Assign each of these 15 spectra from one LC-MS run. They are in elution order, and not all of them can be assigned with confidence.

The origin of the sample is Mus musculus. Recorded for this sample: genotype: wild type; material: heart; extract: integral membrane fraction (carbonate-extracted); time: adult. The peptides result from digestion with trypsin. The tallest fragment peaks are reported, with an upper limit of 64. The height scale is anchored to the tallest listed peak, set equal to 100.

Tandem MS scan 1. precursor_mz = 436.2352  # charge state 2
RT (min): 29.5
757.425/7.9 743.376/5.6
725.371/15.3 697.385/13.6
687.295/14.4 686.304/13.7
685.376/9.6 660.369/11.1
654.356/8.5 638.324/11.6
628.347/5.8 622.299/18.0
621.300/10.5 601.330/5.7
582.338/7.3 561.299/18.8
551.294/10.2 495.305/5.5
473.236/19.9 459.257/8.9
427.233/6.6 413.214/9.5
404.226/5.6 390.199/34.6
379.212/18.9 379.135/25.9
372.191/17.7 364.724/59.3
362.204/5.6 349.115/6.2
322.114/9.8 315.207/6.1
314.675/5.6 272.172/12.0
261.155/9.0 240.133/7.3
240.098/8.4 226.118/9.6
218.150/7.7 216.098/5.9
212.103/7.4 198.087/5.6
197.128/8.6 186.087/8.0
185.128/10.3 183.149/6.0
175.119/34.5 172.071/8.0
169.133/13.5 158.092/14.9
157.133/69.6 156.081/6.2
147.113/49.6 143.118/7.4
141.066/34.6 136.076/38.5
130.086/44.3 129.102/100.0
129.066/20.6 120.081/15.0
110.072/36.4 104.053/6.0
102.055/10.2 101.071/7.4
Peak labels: 129.10 y1-H2O; 130.09 y1-NH3; 147.11 y1; 198.09 int. AGS-H2O; 216.10 int. AGS; 226.12 int. PAG; 362.20 y4; 364.72 y7^2+; 413.21 b3; 427.23 p-H2O^2+; 459.26 y5; 621.30 b6-NH3; 638.32 b6
Top candidate: [Formyl]-DLRPAGSK
P(correct): 85%
Also possible: anything else (15%)
Precursor mass error: -0.1 ppm
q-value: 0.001
Neutral mass: 870.456 Da

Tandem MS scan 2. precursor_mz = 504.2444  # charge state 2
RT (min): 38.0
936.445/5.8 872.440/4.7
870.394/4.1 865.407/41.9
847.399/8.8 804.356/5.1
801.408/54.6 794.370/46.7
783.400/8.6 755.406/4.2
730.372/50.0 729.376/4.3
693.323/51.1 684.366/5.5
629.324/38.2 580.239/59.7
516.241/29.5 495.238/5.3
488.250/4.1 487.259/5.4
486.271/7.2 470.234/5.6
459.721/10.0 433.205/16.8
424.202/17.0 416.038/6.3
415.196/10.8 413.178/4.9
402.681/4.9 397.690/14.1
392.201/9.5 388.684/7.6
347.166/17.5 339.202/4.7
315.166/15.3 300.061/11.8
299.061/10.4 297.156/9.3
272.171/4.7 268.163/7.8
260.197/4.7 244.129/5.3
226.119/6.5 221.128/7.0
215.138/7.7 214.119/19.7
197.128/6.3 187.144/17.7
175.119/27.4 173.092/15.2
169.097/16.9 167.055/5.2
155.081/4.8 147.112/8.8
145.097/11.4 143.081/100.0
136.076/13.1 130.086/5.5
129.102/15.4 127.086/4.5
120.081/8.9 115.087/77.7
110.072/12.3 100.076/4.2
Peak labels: 115.09 a2; 143.08 b2; 145.10 int. AT-CO; 155.08 int. AT-H2O; 173.09 int. AT; 175.12 y1; 187.14 int. TL-CO; 197.13 int. TL-H2O; 214.12 b3; 215.14 int. TL; 226.12 int. AAT-H2O; 244.13 int. AAT; 297.16 b4-H2O; 315.17 b4; 347.17 y5^2+; 388.68 y6-H2O^2+; 397.69 y6^2+; 415.20 y3-H2O; 424.20 y7-H2O^2+; 433.21 y3; 459.72 y8-H2O^2+; 495.24 p-H2O^2+; 516.24 y4-CH4SO; 580.24 y4; 629.32 y5-CH4SO; 693.32 y5; 730.37 y6-CH4SO; 794.37 y6; 801.41 y7-CH4SO; 847.40 y7-H2O; 865.41 y7; 872.44 y8-CH4SO; 936.45 y8
Top candidate: AAATLM[Oxidation]T[Formyl]ER
P(correct): 90%
Also possible: none close
Precursor mass error: -1.1 ppm
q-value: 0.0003
Neutral mass: 1006.474 Da

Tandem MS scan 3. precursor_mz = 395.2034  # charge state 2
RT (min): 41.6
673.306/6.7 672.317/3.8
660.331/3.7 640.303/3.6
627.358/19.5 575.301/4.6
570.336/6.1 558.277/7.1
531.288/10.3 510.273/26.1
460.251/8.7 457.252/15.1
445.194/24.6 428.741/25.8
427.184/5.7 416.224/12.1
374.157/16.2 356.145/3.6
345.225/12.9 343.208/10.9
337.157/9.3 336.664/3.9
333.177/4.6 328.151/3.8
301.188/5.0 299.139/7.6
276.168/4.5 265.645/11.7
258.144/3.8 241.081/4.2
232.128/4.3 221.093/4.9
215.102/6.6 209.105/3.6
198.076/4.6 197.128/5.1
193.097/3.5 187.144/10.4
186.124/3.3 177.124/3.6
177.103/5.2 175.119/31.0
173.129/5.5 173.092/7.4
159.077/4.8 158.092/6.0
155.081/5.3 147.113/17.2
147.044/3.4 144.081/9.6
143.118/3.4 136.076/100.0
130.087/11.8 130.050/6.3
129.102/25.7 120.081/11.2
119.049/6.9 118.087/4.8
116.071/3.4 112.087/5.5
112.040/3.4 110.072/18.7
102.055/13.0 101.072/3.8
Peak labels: 110.07 immonium H; 118.09 y1; 209.11 a2; 215.10 y2-NH3; 232.13 y2; 328.15 b6-NH3^2+; 336.66 b6^2+; 356.15 b3-H2O; 374.16 b3; 427.18 b4-H2O; 445.19 b4; 558.28 b5; 672.32 b6
Top candidate: [Formyl]-HAHAINV
P(correct): 75%
Also possible: anything else (25%)
Neutral mass: 788.392 Da

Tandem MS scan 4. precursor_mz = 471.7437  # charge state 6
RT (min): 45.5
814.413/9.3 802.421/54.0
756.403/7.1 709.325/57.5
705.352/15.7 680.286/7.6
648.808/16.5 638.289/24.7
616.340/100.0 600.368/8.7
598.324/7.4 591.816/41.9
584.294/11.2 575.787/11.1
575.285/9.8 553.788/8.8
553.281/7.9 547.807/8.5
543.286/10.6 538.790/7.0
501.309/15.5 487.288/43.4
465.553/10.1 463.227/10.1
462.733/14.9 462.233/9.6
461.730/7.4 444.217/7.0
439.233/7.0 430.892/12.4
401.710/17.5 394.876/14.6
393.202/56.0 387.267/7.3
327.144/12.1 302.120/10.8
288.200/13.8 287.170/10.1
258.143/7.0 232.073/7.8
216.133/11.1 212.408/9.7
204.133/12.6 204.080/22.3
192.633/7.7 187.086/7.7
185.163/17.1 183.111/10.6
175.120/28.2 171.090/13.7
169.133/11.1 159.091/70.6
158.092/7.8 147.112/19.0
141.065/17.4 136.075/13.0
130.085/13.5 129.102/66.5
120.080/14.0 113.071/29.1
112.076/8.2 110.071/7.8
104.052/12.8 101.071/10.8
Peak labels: 101.07 immonium Q; 104.05 immonium M; 110.07 immonium H; 158.09 y1-NH3; 175.12 y1; 216.13 b2; 553.28 b15^3+; 575.29 y9-H2O^2+; 575.79 y9-NH3^2+; 584.29 y9^2+; 648.81 y10^2+; 705.35 y11^2+
Top candidate: SKPVTSRPQSSEMLEQNVKEEHQR picked at isotope +1
P(correct): 45%
Also possible: anything else (55%)
Neutral mass: 2824.419 Da (M+1 peak)

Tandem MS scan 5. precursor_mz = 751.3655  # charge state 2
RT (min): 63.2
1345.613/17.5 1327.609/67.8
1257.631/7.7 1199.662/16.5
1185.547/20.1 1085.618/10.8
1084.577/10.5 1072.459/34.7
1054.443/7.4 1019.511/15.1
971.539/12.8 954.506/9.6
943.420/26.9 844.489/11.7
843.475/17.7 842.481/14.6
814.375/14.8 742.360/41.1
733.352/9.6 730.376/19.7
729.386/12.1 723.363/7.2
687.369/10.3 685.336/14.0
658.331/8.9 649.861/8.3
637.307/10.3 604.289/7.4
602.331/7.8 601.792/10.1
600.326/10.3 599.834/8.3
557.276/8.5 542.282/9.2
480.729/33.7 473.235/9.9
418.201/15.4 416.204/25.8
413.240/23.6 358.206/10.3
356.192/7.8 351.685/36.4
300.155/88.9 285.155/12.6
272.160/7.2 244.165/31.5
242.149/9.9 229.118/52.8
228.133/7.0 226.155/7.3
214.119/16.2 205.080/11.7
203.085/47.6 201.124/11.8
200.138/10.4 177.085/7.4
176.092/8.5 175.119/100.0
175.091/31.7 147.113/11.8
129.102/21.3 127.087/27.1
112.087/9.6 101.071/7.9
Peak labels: 101.07 immonium Q; 112.09 immonium R-NH3; 175.12 y1; 201.12 a2; 229.12 b2; 272.16 a3; 300.16 b3; 413.24 b4; 416.20 y6^2+; 418.20 y3; 480.73 y7^2+; 542.28 b5; 557.28 y4-NH3; 601.79 y9^2+; 637.31 y10^2+; 685.34 y5-NH3; 742.36 p-H2O^2+; 814.38 y6-NH3; 943.42 y7-NH3; 1072.46 y8-NH3; 1185.55 y9-NH3; 1327.61 b11
Top candidate: [Formyl]-SLALEEEQRQDR
P(correct): 65%
Also possible: S[Formyl]LALEEEQRQDR (20%)
The fragments leave the site open.
Neutral mass: 1500.716 Da

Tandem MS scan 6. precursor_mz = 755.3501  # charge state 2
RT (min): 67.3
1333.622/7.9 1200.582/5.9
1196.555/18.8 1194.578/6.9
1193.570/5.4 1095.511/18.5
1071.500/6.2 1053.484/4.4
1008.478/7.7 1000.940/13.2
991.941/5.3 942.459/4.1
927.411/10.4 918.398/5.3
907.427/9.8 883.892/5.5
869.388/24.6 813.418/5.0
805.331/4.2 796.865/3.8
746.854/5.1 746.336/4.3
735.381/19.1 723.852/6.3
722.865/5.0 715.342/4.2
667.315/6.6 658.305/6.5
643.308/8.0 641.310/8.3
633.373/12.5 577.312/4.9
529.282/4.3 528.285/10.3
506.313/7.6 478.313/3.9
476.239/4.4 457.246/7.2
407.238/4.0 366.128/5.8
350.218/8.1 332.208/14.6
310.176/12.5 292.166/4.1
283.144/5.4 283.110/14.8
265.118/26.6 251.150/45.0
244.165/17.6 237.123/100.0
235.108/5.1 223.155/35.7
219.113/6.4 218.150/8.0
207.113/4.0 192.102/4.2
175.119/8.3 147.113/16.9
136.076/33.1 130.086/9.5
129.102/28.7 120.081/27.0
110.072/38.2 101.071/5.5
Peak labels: 120.08 immonium F; 129.10 y1-H2O; 130.09 y1-NH3; 136.08 immonium Y; 147.11 y1; 283.11 a2; 292.17 y2-H2O; 310.18 y2; 457.25 y3; 528.29 y4; 643.31 y5; 813.42 y7; 942.46 y8; 1053.48 y9-H2O; 1071.50 y9
Top candidate: M[Oxidation]YKEEGLN[Deamidated]AFYK
P(correct): 98%
Also possible: none close
Precursor mass error: -0.1 ppm
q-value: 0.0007
Neutral mass: 1508.686 Da

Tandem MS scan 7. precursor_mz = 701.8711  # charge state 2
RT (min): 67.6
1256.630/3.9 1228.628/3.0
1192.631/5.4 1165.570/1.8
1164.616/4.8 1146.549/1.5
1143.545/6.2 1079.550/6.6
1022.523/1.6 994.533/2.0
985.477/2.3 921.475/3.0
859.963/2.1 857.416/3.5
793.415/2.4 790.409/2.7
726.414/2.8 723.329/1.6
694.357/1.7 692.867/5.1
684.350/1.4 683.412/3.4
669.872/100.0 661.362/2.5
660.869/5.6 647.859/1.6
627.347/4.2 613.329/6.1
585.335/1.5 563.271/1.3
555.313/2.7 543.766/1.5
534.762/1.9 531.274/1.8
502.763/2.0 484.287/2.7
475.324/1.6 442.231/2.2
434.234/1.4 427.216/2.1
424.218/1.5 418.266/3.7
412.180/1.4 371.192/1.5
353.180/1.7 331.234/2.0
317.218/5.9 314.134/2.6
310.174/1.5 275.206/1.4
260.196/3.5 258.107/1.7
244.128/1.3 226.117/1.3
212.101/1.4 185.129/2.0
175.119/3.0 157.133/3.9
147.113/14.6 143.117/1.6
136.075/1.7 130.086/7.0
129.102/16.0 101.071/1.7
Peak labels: 101.07 immonium Q; 129.10 y1-H2O; 130.09 y1-NH3; 147.11 y1; 260.20 y2; 310.17 b3-H2O; 317.22 y3; 418.27 y4; 484.29 b4; 534.76 b9-H2O^2+; 543.77 b9^2+; 563.27 b10-H2O^2+; 585.34 a5; 613.33 b5; 669.87 p-CH4SO^2+; 692.87 p-H2O^2+; 726.41 y7-CH4SO; 790.41 y7; 793.42 b7-CH4SO; 857.42 b7; 921.48 b8-CH4SO; 985.48 b8; 1022.52 b9-CH4SO; 1079.55 b10-CH4SO; 1143.55 b10; 1192.63 b11-CH4SO; 1228.63 a11; 1256.63 b11
Top candidate: [Formyl]-ISVREPM[Oxidation]QTGIK
P(correct): 60%
Also possible: IS[Formyl]VREPM[Oxidation]QTGIK (25%); anything else (15%)
The fragments leave the site open.
Neutral mass: 1401.728 Da

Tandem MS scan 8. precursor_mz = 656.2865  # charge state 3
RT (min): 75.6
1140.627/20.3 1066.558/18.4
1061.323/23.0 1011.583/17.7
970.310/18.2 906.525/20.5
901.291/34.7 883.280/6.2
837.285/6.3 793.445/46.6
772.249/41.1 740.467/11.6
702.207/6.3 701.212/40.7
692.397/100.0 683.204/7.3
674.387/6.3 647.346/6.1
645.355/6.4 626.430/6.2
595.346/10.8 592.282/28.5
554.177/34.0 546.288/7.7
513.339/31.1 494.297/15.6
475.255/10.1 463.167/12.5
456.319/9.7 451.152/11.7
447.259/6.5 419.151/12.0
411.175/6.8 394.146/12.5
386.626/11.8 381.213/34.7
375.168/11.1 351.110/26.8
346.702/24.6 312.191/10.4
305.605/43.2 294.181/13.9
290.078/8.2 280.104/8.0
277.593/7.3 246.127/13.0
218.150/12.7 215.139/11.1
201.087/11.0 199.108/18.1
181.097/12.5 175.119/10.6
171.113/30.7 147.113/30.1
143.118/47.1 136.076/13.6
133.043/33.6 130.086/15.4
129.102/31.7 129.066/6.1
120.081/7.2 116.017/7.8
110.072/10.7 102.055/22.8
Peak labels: 102.06 immonium E; 110.07 immonium H; 129.10 y1-H2O; 130.09 y1-NH3; 133.04 immonium C(cam); 136.08 immonium Y; 147.11 y1; 171.11 int. TP-CO; 181.10 int. TP-H2O; 199.11 int. TP; 201.09 int. AE; 215.14 int. LT; 218.15 y2; 277.59 b4^2+; 280.10 b2; 290.08 int. EC[Carbamidomethyl]; 294.18 int. LTP-H2O; 312.19 int. LTP; 346.70 y6^2+; 351.11 b5^2+; 375.17 int. C[Carbamidomethyl]LT; 381.21 y3; 386.63 b6^2+; 394.15 b3; 451.15 b7^2+; 475.26 int. PTIY; 494.30 y4; 546.29 int. PTIYA; 554.18 b4; 595.35 y5; 674.39 y6-H2O; 683.20 b5-H2O; 692.40 y6; 701.21 b5; 772.25 b6; 793.45 y7; 883.28 b7-H2O; 901.29 b7; 906.53 y8; 1061.32 b8; 1066.56 y9
Top candidate: [Formyl]-HNNC[Carbamidomethyl]M[Oxidation]AEC[Carbamidomethyl]LTPTIYAK
P(correct): 90%
Also possible: none close
Precursor mass error: -0.3 ppm
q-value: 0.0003
Neutral mass: 1965.838 Da

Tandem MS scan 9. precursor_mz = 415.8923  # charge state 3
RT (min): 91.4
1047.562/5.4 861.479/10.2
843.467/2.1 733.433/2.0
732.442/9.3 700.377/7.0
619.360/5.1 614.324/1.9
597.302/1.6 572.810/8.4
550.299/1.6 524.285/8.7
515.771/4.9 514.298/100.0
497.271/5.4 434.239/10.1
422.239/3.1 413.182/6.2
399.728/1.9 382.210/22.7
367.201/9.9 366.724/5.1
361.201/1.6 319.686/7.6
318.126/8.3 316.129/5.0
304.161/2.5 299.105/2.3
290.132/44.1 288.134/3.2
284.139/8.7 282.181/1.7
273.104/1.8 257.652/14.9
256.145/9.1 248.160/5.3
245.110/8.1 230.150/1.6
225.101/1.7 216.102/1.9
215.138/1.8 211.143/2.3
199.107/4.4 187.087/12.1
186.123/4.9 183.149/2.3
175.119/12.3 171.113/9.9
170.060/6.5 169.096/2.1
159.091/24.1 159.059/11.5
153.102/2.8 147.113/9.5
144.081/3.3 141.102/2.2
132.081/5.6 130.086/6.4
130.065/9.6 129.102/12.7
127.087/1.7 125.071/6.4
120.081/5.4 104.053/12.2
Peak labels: 129.10 y1-H2O; 130.09 y1-NH3; 147.11 y1; 159.09 immonium W; 171.11 a2; 199.11 b2; 230.15 y2-H2O; 248.16 y2; 366.72 y5^2+; 382.21 y8^3+; 413.18 int. PWE; 422.24 y6-H2O^2+; 434.24 y3; 515.77 y7-NH3^2+; 524.29 y7^2+; 572.81 y8^2+; 619.36 y4; 732.44 y5; 843.47 y6-H2O; 861.48 y6; 1047.56 y7
Top candidate: TPWELK[Carbamidomethyl]WTK
P(correct): 90%
Also possible: none close
Precursor mass error: -0.2 ppm
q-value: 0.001
Neutral mass: 1244.655 Da

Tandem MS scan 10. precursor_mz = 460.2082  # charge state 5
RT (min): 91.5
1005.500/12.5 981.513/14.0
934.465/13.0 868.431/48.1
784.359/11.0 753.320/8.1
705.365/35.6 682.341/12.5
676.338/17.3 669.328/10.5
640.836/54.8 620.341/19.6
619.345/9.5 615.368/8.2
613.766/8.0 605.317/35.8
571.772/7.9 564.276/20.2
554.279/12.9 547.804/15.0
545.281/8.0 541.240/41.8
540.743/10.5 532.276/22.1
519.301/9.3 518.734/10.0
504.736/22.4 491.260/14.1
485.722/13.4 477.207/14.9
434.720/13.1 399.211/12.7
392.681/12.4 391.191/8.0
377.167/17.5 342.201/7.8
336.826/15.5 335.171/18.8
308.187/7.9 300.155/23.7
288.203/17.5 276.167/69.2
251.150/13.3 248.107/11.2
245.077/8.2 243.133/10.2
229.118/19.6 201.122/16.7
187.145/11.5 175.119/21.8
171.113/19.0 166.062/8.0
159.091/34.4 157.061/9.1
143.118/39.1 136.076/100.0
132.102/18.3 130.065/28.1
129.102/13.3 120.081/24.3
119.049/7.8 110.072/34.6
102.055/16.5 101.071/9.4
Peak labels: 101.07 immonium Q; 102.06 immonium E; 110.07 immonium H; 136.08 immonium Y; 159.09 immonium W; 175.12 y1; 288.20 y2; 335.17 y5^2+; 377.17 b6^2+; 392.68 y6^2+; 477.21 y7-NH3^2+; 485.72 y7^2+; 518.73 b8^2+; 532.28 y4; 540.74 y8-H2O^2+; 541.24 y8-NH3^2+; 669.33 y5; 753.32 b6; 784.36 y6
Top candidate: SQHERDPWYQWDHS[Formyl]ELR
P(correct): 85%
Also possible: anything else (15%)
Precursor mass error: +0.0 ppm
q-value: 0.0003
Neutral mass: 2296.005 Da

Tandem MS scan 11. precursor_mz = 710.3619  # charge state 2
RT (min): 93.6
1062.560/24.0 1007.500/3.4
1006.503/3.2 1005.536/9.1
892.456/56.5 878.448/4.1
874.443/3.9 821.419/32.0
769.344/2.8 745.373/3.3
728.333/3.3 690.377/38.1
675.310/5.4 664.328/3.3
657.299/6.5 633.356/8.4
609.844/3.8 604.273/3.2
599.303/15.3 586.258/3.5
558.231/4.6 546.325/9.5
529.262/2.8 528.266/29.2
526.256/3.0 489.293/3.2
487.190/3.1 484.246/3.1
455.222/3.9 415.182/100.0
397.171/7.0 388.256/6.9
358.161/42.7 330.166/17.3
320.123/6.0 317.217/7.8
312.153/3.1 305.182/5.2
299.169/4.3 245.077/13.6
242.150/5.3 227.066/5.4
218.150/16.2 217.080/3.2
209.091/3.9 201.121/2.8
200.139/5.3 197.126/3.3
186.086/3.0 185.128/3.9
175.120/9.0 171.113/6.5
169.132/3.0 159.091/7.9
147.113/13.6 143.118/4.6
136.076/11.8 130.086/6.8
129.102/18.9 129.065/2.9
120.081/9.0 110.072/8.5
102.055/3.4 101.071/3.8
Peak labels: 102.06 immonium E; 129.10 y1-H2O; 130.09 y1-NH3; 143.12 int. IG-CO; 147.11 y1; 171.11 int. IG; 185.13 int. IA; 200.14 y2-H2O; 201.12 y2-NH3; 217.08 a2; 218.15 y2; 227.07 b2-H2O; 242.15 int. GIA; 245.08 b2; 317.22 y3; 330.17 a3; 358.16 b3; 388.26 y4; 397.17 b4-H2O; 415.18 b4; 528.27 b5; 546.33 y6; 599.30 b6; 633.36 y7; 690.38 y8; 821.42 y9; 874.44 y10-H2O; 892.46 y10; 1005.54 y11; 1062.56 y12
Top candidate: [Formyl]-SEIGIAMGSGTAVAK
P(correct): 85%
Also possible: anything else (15%)
Precursor mass error: +1.2 ppm
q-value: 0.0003
Neutral mass: 1418.709 Da

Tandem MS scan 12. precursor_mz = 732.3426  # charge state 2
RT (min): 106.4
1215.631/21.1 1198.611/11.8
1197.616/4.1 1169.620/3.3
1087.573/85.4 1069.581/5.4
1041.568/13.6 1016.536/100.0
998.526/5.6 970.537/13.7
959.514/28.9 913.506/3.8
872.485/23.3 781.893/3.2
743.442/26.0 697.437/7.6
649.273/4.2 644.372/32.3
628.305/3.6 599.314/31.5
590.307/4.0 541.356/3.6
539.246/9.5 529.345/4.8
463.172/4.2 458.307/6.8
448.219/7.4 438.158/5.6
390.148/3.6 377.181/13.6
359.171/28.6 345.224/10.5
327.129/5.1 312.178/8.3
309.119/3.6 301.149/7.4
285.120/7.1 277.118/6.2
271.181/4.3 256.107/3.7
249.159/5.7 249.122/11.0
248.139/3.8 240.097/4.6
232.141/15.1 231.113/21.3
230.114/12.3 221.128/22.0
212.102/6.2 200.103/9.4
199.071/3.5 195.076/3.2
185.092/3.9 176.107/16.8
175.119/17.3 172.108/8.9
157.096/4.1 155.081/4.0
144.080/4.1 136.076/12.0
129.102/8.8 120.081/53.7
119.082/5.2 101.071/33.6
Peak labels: 175.12 y1; 256.11 b2-H2O; 312.18 y2; 463.17 y3; 539.25 y9^2+; 649.27 y5
Top candidate: WSLPM[Oxidation]ALSVC[Trioxidation]HR
P(correct): 40%
Also possible: anything else (60%)
Neutral mass: 1462.671 Da

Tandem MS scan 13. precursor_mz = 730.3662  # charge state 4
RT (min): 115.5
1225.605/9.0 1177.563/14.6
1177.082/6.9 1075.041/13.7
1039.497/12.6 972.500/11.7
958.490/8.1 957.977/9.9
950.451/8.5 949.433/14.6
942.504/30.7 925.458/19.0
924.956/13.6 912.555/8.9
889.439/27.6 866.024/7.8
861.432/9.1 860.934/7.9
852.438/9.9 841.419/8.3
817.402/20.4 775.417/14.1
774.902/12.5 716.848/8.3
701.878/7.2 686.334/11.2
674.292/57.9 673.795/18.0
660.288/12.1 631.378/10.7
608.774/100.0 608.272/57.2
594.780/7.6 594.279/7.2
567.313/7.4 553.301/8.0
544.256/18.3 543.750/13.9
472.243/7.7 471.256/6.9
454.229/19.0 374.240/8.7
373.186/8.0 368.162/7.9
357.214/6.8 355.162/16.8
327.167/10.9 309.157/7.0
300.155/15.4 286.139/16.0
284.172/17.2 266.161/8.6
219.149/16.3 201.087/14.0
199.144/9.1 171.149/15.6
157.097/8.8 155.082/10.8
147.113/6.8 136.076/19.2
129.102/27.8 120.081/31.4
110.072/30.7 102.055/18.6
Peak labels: 102.06 a1; 110.07 immonium H; 120.08 immonium F; 129.10 y1-H2O; 136.08 immonium Y; 147.11 y1; 266.16 y2-H2O; 284.17 y2; 300.16 int. DLA; 355.16 b4-H2O; 454.23 b5-H2O; 472.24 b5; 553.30 b6-H2O; 686.33 b7; 774.90 y13^2+; 852.44 b9-H2O; 860.93 y15^2+; 861.43 y15^2+ 13C; 889.44 y16^2+; 924.96 y17^2+; 925.46 y17^2+ 13C; 942.50 y8
Top candidate: EGSVVVDLAAEAGGN[Deamidated]FETTKPGELYVHK
P(correct): 85%
Also possible: anything else (15%)
Precursor mass error: +0.4 ppm
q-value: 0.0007
Neutral mass: 2917.436 Da

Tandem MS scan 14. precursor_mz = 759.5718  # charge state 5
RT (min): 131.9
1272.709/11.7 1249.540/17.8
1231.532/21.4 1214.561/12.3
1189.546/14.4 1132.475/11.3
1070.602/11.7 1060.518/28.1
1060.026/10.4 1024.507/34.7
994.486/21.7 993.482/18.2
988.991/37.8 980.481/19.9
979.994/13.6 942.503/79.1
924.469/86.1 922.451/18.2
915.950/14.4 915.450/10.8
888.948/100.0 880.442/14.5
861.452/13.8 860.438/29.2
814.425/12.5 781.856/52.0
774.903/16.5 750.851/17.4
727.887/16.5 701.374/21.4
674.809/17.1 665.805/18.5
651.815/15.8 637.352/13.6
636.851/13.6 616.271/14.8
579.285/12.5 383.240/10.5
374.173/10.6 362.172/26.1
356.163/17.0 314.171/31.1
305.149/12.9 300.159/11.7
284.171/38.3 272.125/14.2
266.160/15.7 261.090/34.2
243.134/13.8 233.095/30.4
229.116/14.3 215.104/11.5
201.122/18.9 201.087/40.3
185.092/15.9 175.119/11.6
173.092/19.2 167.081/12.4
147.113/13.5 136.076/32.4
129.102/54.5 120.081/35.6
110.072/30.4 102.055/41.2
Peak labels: 102.06 a1; 110.07 immonium H; 120.08 immonium F; 129.10 y1-H2O; 136.08 immonium Y; 147.11 y1; 173.09 int. AE-CO; 201.09 int. AE; 201.12 int. DL-CO; 215.10 int. VD; 229.12 int. DL; 233.10 a2; 243.13 int. IE; 261.09 b2; 266.16 y2-H2O; 272.13 int. AAE; 284.17 y2; 314.17 int. VVD; 356.16 b3-H2O; 374.17 b3; 383.24 y3; 616.27 b11-H2O^2+; 636.85 y11^2+; 637.35 y11^2+ 13C; 665.81 b12-H2O^2+; 674.81 b12^2+; 701.37 y12^2+; 774.90 y13^2+; 781.86 b14^2+; 860.44 y15^2+; 880.44 y16-NH3^2+; 888.95 y16^2+; 915.95 y17-NH3^2+; 924.47 y17^2+; 942.50 y8; 980.48 y18-NH3^2+; 988.99 y18^2+; 1024.51 y19^2+; 1060.03 y20^2+; 1070.60 y9; 1231.53 b11-H2O; 1249.54 b11
Top candidate: EMIES[Formyl]MKEGSVVVDLAAEAGGNFETTKPGELYVHK
P(correct): 40%
Also possible: EMIESMKEGS[Formyl]VVVDLAAEAGGNFETTKPGELYVHK (40%); anything else (20%)
The fragments leave the site open.
Neutral mass: 3792.823 Da

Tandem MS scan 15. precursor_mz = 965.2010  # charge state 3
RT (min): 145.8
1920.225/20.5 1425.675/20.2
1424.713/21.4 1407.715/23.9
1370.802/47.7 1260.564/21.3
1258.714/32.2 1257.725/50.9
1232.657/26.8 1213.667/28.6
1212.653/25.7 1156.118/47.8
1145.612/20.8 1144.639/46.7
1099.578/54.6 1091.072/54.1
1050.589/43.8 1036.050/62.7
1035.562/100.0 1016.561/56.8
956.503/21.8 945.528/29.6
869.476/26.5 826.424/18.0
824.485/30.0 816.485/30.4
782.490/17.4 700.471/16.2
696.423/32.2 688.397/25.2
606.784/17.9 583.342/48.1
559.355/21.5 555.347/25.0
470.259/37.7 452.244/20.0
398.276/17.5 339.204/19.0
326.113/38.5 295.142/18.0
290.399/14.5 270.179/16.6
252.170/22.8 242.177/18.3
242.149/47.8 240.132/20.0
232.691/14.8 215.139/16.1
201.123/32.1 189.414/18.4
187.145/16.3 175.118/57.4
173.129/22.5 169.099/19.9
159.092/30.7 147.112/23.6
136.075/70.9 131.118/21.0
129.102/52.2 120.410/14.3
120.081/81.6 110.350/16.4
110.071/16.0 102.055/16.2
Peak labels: 102.06 immonium E; 129.10 a1; 173.13 int. LS-CO; 175.12 y1; 201.12 int. LS; 242.15 int. LQ; 252.17 b2-H2O; 270.18 b2; 452.24 b4-H2O; 470.26 b4; 555.35 a5; 559.36 y5; 583.34 b5; 688.40 y6; 696.42 b6; 816.49 y7; 824.49 b7; 945.53 y8; 1016.56 y9; 1035.56 y19^2+; 1091.07 y20-NH3^2+; 1099.58 y20^2+; 1144.64 y10; 1156.12 y21^2+; 1212.65 y22^2+; 1257.73 y11; 1370.80 y12; 1407.72 b13-NH3; 1424.71 b13
Top candidate: [Formyl]-KLEALLQGGEVEEVILQAEKELSLAR
P(correct): 60%
Also possible: anything else (40%)
Neutral mass: 2892.581 Da